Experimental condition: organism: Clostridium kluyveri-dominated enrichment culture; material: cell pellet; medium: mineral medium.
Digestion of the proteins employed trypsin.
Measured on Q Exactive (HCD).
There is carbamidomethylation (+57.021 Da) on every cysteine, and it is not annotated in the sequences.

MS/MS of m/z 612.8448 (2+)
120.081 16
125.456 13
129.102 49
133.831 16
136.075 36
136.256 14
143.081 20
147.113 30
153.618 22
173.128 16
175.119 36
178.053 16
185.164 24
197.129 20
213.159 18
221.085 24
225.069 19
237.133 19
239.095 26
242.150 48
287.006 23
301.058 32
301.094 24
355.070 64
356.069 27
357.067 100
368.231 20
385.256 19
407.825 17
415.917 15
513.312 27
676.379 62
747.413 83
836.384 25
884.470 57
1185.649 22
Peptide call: AAVVHAYGAPLR - 99%
Modified residues: none
Backbone bonds with an ion: 8 of 11
Fragment assignments: [(136.075, "Y immonium"), (143.081, "b2+"), (175.119, "y1+"), (242.150, "b3+"), (368.231, "y3-NH3+"), (385.256, "y3+"), (513.312, "y5+"), (676.379, "y6+"), (747.413, "y7+"), (884.470, "y8+")]